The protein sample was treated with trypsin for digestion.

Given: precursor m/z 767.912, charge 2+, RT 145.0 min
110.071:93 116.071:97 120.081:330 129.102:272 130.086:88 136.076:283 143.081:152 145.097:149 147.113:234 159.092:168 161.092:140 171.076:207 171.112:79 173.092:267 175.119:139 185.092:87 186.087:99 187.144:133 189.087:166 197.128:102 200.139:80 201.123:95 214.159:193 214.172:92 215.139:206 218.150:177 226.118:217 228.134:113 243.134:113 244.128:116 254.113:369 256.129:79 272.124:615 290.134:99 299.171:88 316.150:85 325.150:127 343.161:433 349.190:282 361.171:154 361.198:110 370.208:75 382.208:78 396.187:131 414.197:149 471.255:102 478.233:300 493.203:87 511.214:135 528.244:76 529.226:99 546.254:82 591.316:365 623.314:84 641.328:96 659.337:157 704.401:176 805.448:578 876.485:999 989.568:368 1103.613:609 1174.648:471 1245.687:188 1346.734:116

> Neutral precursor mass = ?
1533.809 Da [(m/z − 1.00728) × 2].

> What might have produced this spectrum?
STTAANLATILEMAK
P(correct): 0.99

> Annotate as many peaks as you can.
129.102 y1-H2O, 130.086 y1-NH3, 143.081 internal AA, 145.097 internal TA-CO, 147.113 y1, 161.092 a2, 171.076 b2-H2O, 173.092 internal TA, 186.087 internal AN, 187.144 internal TI-CO, 189.087 b2, 197.128 internal TI-H2O, 200.139 y2-H2O, 201.123 y2-NH3, 215.139 internal TI, 218.150 y2, 226.118 internal TAA-H2O, 228.134 internal NL, 243.134 internal LE, 244.128 internal TAA, 272.124 b3-H2O, 290.134 b3, 299.171 internal ANL, 343.161 b4-H2O, 349.190 y3, 361.171 b4, 370.208 internal AANL, 414.197 b5-H2O, 478.233 y4, 528.244 b6-H2O, 529.226 b6-NH3, 546.254 b6, 591.316 y5, 641.328 b7-H2O, 659.337 b7, 704.401 y6, 805.448 y7, 876.485 y8, 989.568 y9, 1103.613 y10, 1174.648 y11, 1245.687 y12, 1346.734 y13

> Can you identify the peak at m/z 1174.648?
Identity of m/z 1174.648: y11 - the last 11 residues (ANLATILEMAK), charge 1+.

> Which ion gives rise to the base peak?
m/z 876.485 = y8; the last 8 residues (ATILEMAK), charge 1+.

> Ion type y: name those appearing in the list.
y1, y2, y3, y4, y5, y6, y7, y8, y9, y10, y11, y12 and y13.